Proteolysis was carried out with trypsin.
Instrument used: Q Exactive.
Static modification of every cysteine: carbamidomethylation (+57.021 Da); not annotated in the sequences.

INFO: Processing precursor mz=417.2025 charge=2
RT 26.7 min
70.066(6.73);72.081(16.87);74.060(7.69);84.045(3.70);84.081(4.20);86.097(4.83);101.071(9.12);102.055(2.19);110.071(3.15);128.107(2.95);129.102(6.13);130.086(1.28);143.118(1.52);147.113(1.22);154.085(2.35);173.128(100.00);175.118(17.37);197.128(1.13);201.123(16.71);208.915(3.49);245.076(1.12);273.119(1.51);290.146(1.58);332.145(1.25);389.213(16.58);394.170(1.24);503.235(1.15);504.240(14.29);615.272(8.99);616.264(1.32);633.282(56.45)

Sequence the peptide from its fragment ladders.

Neutral mass 832.390 Da (precursor m/z 417.2025, 2+).

The y series is read from the C-terminus and starts from water plus a proton (19.018):
y1 175.118: +156.100 = R
y2 290.146: +115.028 = D
y3 389.213: +99.067 = V
y4 504.240: +115.027 = D
y5 633.282: +129.042 = E
From the last y ion to the whole peptide (MH+): 200.12 = a gap that could be L/I + S, or T + V

Together the steps give [200.12]EDVDR, with each open stretch written as its mass.

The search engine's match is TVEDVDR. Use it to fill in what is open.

200.12 Da is TV, whose residues add up to 200.116.
The whole peptide comes to 832.393 Da, against 832.390 measured.

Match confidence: very strong
Peak identities: imm(V) at 72.081 | a1 at 74.060 | imm(E-H2O) at 84.045 | imm(E) at 102.055 | a2 at 173.128 | y1 at 175.118 | b2 at 201.123 | int ED at 245.076 | y2-NH3 at 273.119 | y2 at 290.146 | y3 at 389.213 | y4 at 504.240 | y5-H2O at 615.272 | y5 at 633.282